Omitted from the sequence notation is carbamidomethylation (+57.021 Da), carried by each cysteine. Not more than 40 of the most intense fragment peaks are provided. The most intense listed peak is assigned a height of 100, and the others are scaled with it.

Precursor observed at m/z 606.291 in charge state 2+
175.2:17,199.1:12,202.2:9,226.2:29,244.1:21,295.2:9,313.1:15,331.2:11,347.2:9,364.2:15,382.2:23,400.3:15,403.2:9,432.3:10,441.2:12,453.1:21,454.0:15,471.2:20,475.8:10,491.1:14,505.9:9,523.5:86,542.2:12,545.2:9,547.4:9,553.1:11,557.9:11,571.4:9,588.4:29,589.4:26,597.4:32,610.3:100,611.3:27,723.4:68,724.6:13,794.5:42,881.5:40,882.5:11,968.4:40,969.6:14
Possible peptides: {"ENSSALSPNHR": "almost certain, 99%"}
Formula: C48H78N18O19; Theoretical neutral mass: 1210.5691 Da; Protein's organism: Homo sapiens; Order not shown by the fragments: E1-N2, P8-H10
Labelled peaks:
175.2	y1
226.2	b2-H2O
244.1	b2
295.2	y2-NH3
313.1	b3-H2O
331.2	b3
400.3	b4-H2O
441.2	y8²⁺
471.2	b5-H2O
523.5	y4
597.4	p-H2O²⁺
610.3	y5
611.3	y5 isotope
723.4	y6
724.6	y6 isotope
794.5	y7
881.5	y8
882.5	y8 isotope
968.4	y9
969.6	y9 isotope

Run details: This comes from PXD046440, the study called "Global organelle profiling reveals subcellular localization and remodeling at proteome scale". Species in the dataset: Homo sapiens and Human coronavirus OC43. Sample conditions: strain: HEK293; material: cells. The proteins underwent trypsin digestion. Fragmentation was carried out by HCD, with Orbitrap Fusion Lumos as the instrument. Expect fragment mass errors of up to 0.5 m/z.